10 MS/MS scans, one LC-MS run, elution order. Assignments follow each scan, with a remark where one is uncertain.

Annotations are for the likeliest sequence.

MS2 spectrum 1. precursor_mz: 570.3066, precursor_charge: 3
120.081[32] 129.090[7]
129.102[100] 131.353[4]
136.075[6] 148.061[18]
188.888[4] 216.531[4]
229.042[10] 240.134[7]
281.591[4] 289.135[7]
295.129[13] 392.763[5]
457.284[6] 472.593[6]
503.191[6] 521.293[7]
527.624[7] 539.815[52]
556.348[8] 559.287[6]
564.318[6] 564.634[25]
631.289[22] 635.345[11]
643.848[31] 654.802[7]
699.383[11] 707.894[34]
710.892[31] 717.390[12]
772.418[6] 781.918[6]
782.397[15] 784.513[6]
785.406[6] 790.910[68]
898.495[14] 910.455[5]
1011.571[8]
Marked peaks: 148.061 is y1, 295.129 is y2, 539.815 is y8++, 710.892 is y12++, 790.910 is y13++, 289.135 is b2, 631.289 is b6, 643.848 is b11++, 707.894 is b12++, 782.397 is y13-NH3++, 699.383 is b12-NH3++, 772.418 is b13-H2O++, 564.634 is precursor-NH3+++, 120.081 is imm(F)
Match: KC(cam)GGIDKR(me2)TIEKFE
Match confidence: very low
Close rivals: KC(cam)GGIDK(me2)RTIEKFE, very low
The peaks do not settle the modification site.

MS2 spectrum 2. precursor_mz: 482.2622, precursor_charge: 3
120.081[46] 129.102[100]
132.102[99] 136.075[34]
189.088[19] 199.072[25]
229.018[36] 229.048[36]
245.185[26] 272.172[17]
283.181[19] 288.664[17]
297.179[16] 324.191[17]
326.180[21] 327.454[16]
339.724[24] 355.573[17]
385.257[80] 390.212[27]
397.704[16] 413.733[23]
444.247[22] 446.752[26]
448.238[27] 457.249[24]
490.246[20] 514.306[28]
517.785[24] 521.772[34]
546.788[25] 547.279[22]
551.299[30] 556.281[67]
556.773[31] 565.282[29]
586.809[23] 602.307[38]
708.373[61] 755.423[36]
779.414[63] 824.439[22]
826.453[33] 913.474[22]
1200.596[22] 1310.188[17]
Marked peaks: 132.102 is y1, 245.185 is y2, 755.423 is b7, 826.453 is b8, 413.733 is b8++, 913.474 is b9, 457.249 is b9++, 521.772 is b10++, 565.282 is b11++, 1200.596 is b12, 283.181 is b6-H2O++, 448.238 is b9-H2O++, 556.281 is b11-H2O++, 556.773 is b11-NH3++
Match: KRAVAGD(cam)ASESALL
Match confidence: moderate

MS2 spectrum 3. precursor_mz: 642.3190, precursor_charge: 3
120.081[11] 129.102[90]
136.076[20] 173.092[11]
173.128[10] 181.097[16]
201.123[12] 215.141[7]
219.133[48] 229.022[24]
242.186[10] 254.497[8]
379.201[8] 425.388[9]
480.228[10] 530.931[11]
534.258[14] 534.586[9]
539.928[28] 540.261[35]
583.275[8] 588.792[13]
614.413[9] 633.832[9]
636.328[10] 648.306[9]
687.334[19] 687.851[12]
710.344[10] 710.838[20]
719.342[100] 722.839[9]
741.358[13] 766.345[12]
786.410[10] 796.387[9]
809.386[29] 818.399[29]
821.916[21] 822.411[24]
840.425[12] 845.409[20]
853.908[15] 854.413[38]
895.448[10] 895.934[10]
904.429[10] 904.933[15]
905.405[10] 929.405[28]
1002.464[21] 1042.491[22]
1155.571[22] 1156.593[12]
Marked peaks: 219.133 is y2, 648.306 is b5, 818.399 is b7, 588.792 is b10++, 719.342 is b12++, 853.908 is b15++, 904.429 is b16++, 201.123 is y2-H2O, 710.344 is b12-H2O++, 710.838 is b12-NH3++, 809.386 is b14-H2O++, 845.409 is b15-NH3++, 895.448 is b16-H2O++, 895.934 is b16-NH3++, 636.328 is precursor-H2O+++, 120.081 is imm(F), 904.933 is b16++ isotope
Match: KEM(ox)KN(deam)GLSRDFNPTATV
Match confidence: moderate

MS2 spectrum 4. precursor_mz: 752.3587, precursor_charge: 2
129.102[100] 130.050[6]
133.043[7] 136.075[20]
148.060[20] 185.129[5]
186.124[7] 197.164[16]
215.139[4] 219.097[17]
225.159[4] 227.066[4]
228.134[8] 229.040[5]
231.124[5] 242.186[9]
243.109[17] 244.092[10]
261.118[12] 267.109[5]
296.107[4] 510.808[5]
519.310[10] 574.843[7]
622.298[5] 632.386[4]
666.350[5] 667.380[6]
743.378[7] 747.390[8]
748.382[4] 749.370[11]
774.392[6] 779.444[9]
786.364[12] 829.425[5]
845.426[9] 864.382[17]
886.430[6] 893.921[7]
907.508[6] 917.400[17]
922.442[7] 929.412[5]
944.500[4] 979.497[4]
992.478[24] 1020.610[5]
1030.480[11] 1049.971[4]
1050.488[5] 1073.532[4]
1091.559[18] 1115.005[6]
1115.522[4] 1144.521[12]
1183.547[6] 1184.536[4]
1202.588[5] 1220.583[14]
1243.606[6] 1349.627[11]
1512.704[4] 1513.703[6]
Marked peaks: 261.118 is y2, 786.364 is b6, 917.400 is b7, 1030.480 is b8, 1144.521 is b9, 622.298 is b10++, 243.109 is y2-H2O, 244.092 is y2-NH3
Match: KEVD(cam)EQMLNVQN
Match confidence: very low
Close rivals: KE(cam)VDEQMLNVQN, very low; KEVDE(cam)QMLNVQN, very low
The peaks do not settle the modification site.

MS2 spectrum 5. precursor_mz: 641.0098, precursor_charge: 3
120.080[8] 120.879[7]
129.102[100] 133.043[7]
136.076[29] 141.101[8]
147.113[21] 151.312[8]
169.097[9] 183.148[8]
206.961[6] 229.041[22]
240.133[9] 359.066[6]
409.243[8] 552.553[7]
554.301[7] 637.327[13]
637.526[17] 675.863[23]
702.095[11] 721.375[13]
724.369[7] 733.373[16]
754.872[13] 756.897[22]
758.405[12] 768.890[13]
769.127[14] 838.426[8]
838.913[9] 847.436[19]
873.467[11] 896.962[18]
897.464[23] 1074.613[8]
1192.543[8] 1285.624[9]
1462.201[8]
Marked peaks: 147.113 is y1, 409.243 is y3, 675.863 is y12++, 733.373 is y13++, 847.436 is y15++, 896.962 is y16++, 637.327 is b11++, 721.375 is b13++, 756.897 is b14++, 838.426 is b15++, 129.102 is y1-H2O, 724.369 is y13-H2O++, 838.913 is y15-NH3++, 240.133 is int(PAA), 120.080 is imm(F), 136.076 is imm(Y), 897.464 is y16++ isotope
Match: KVEVN(deam)DRQGFVPAAYVK
Match confidence: high
Intensity explained: 61%

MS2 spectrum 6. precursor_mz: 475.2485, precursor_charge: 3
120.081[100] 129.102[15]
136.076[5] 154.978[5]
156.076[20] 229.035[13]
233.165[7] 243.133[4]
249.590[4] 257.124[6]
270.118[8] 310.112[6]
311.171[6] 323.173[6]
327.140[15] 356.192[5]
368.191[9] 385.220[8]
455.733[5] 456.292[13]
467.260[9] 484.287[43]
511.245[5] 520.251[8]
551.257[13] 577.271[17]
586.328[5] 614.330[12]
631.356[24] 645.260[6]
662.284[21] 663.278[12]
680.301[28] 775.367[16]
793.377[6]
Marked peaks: 156.076 is y1, 270.118 is y2, 327.140 is y3, 551.257 is y5, 680.301 is y6, 793.377 is y7, 385.220 is b4, 484.287 is b5, 631.356 is b6, 310.112 is y3-NH3, 662.284 is y6-H2O, 663.278 is y6-NH3, 775.367 is y7-H2O, 120.081 is b3-H2O++, 368.191 is b4-NH3, 467.260 is b5-NH3, 614.330 is b6-NH3, 456.292 is a5, 243.133 is int(LE), 257.124 is int(AGQ), 356.192 is int(AGQV)
Match: KAGQVFLEE(-h2o)LGNH
Match confidence: moderate
Close rivals: KAGQVFLE(-h2o)ELGNH, very low
The peaks do not settle the modification site.

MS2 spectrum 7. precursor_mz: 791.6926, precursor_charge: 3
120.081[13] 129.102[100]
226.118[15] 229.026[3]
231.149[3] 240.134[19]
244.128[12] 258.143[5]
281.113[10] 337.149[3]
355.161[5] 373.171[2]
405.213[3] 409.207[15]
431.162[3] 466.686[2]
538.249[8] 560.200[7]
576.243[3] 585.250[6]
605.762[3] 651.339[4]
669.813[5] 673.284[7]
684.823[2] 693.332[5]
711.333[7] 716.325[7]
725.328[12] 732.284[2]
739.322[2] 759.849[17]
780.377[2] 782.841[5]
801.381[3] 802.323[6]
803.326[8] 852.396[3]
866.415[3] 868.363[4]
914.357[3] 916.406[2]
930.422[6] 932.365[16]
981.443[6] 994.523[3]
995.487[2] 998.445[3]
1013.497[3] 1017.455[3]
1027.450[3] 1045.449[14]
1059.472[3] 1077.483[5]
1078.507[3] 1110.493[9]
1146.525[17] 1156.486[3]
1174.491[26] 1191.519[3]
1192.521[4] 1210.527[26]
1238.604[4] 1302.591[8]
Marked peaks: none
Match: unknown

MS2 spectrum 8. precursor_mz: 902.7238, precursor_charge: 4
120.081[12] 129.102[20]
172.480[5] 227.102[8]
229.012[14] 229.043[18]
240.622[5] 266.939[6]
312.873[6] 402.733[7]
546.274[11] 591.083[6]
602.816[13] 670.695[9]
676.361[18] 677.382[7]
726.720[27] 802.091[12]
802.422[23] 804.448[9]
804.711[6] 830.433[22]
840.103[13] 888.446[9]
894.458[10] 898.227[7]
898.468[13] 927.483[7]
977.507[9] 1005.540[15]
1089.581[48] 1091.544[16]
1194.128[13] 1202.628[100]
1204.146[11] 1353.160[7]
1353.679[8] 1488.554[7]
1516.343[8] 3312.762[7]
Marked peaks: 676.361 is y6, 804.448 is y7, 402.733 is y7++, 1005.540 is y18++, 670.695 is y18+++, 1089.581 is y20++, 726.720 is y20+++, 1202.628 is y22++, 802.091 is y22+++, 830.433 is b8, 977.507 is b9, 1091.544 is b10, 546.274 is b10++, 602.816 is b11++, 1353.160 is b25++, 1194.128 is y22-NH3++, 888.446 is b17-NH3++, 898.227 is precursor-H2O++++, 898.468 is precursor-NH3++++, 227.102 is int(PE), 120.081 is imm(F), 802.422 is y22+++ isotope
Match: KSQSLTNAFNLPEPAPPRPSLSQDEVKAETIRS
Match confidence: high
Intensity explained: 71%

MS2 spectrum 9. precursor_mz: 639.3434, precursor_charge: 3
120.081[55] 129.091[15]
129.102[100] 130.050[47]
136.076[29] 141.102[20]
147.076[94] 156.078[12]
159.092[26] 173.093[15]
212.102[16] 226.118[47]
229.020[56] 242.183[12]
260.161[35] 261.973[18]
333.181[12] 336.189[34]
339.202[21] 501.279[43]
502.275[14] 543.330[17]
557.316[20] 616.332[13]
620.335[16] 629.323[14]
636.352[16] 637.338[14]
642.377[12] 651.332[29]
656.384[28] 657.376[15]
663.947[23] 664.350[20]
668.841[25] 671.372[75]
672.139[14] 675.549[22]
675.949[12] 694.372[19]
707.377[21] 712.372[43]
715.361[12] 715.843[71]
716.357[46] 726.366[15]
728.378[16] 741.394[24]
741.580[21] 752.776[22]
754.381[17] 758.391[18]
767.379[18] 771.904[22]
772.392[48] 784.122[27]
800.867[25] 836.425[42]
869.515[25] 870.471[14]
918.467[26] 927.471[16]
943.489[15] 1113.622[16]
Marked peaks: 147.076 is y1, 260.161 is y2, 129.102 is b2++, 927.471 is b9, 651.332 is b13++, 715.843 is b14++, 772.392 is b15++, 130.050 is y1-NH3, 636.352 is b6-H2O, 637.338 is b6-NH3, 120.081 is imm(F)
Match: KKDPQGN(deam)GTVAGFELLLQ
Match confidence: high
Intensity explained: 30%

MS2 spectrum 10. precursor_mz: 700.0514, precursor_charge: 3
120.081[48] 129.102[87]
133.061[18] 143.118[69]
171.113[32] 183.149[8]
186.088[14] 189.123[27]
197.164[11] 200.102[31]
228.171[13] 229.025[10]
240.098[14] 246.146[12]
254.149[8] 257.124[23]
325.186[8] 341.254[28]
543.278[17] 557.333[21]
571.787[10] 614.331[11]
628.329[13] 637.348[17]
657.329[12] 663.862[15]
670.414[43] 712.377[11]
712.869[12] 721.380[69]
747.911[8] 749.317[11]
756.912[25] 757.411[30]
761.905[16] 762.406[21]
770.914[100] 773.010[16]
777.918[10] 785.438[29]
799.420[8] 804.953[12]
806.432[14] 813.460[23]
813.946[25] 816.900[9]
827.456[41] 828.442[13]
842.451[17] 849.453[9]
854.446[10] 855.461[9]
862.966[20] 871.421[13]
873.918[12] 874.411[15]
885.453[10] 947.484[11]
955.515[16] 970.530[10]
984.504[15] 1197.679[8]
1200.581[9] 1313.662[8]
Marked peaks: 189.123 is y2, 246.146 is y3, 228.171 is b2, 341.254 is b3, 557.333 is b5, 670.414 is b6, 785.438 is b7, 1197.679 is b11, 663.862 is b12++, 721.380 is b13++, 770.914 is b14++, 827.456 is b15++, 862.966 is b16++, 955.515 is b18++, 171.113 is y2-H2O, 712.377 is b13-H2O++, 712.869 is b13-NH3++, 761.905 is b14-H2O++, 762.406 is b14-NH3++, 186.088 is int(QG), 200.102 is int(AQ), 257.124 is int(AQG)
Match: KVISELN(deam)GKNIEDVIAQGIG
Match confidence: very high
Intensity explained: 46%

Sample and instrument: The sample comes from Homo sapiens. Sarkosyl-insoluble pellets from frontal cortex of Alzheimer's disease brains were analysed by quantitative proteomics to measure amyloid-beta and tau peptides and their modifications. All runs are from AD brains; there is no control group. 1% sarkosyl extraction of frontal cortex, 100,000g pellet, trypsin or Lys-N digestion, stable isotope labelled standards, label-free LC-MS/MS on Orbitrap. Sample conditions: material: frontal cortex; clinical group: Alzheimer's disease. Enzyme: Lys-N. Note that the data were acquired on Orbitrap Eclipse with HCD fragmentation.